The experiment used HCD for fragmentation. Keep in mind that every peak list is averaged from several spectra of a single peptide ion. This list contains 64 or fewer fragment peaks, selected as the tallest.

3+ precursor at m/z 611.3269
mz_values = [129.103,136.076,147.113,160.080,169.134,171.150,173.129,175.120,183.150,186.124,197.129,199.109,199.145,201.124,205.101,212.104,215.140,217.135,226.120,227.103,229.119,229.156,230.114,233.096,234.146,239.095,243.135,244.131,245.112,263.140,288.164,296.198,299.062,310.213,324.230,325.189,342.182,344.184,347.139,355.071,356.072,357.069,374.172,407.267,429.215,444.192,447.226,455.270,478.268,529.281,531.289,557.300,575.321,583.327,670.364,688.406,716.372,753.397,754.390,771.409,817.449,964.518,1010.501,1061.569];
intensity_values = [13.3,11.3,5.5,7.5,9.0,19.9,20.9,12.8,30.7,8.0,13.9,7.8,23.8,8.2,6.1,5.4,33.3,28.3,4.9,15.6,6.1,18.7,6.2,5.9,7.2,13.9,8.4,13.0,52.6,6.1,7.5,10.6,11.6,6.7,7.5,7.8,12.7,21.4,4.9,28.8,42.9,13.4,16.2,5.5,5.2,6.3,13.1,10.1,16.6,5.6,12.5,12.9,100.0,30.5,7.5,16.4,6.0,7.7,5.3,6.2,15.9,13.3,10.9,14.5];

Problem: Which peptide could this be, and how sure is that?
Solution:
#1 MTNPLLTPFELPPFSK [confident, 99%]

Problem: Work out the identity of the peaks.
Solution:
  129.103 y1-H2O
  147.113 y1
  205.101 a2
  233.096 b2
  234.146 y2
  288.164 y5²⁺
  324.230 int PLL
  325.189 int NPL
  342.182 int PPF
  347.139 b3
  374.172 int PFE
  429.215 int PPFS
  444.192 b4
  455.270 int LPPF
  478.268 y4
  531.289 y9²⁺
  575.321 y5
  670.364 b6
  688.406 y6
  753.397 b7-H2O
  754.390 b7-NH3
  771.409 b7
  817.449 y7
  964.518 y8
  1061.569 y9

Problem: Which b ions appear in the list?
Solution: b2, b3, b4, b6 and b7.

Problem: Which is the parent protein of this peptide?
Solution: Oligopeptidase A (prlC, P27298), residues 1 to 16.

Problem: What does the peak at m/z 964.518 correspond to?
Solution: The ion observed at m/z 964.518 is y8. It represents the last 8 residues (FELPPFSK), charge 1+.